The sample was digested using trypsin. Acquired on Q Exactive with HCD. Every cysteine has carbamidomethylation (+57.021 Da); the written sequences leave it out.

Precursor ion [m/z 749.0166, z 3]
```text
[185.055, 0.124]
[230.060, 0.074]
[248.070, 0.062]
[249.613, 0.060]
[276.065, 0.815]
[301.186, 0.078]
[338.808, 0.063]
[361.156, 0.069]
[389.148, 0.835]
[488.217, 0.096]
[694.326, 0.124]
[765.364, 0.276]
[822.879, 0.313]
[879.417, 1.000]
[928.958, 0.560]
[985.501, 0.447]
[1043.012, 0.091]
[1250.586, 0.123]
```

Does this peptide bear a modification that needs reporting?
Yes, specifically a diglycine remnant of ubiquitin on K11.

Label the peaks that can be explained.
[(248.070, "a2"), (276.065, "b2"), (301.186, "y3"), (361.156, "a3"), (389.148, "b3"), (488.217, "b4"), (694.326, "y12 2+"), (765.364, "y14 2+"), (822.879, "y15 2+"), (879.417, "y9"), (928.958, "y17 2+"), (985.501, "y18 2+"), (1043.012, "y19 2+"), (1250.586, "y11")]

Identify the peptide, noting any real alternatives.
CDLVLDAAHEK[GG]STESSSGPK, 0.90 or CDLVLDAAHEKSTESSSGPK[GG], 0.10

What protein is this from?
Ataxin-2 (Atxn2, O70305), residues 271 to 290.

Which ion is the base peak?
The ion y9 gives the peak at m/z 879.417; it corresponds to the last 9 residues (STESSSGPK), charge 1+.

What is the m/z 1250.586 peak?
m/z 1250.586: y11, the last 11 residues (EKSTESSSGPK), charge 1+.

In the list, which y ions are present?
y3, y9, y11, y12, y14, y15, y17, y18 and y19.